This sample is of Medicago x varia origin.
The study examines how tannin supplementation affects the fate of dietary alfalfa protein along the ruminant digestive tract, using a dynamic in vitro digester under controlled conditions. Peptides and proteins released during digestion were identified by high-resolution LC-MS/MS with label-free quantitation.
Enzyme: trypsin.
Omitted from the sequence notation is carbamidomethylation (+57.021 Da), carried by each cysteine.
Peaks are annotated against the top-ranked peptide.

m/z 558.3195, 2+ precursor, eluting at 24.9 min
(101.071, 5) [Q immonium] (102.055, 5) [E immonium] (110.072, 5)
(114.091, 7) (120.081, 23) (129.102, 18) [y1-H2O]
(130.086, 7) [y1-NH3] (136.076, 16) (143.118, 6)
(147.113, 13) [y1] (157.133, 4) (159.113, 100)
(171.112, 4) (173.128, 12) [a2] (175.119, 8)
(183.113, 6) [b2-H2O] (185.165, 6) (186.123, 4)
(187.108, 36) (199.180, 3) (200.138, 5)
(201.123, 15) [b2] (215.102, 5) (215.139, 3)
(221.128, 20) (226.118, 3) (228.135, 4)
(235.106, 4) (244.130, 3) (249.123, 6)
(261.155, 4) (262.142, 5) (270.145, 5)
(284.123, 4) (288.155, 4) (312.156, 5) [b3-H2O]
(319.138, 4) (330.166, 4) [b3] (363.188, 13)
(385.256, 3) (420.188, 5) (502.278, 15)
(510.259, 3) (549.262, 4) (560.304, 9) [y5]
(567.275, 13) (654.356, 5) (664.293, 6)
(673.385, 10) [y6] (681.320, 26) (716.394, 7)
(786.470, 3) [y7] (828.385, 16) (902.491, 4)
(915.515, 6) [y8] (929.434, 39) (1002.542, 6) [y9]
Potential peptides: {"LSELLGT(+27.99)QVK": "85%"}
Monoisotopic mass: 1114.6234 Da | Matched intensity: 21% | Cleavages seen: 6 of 9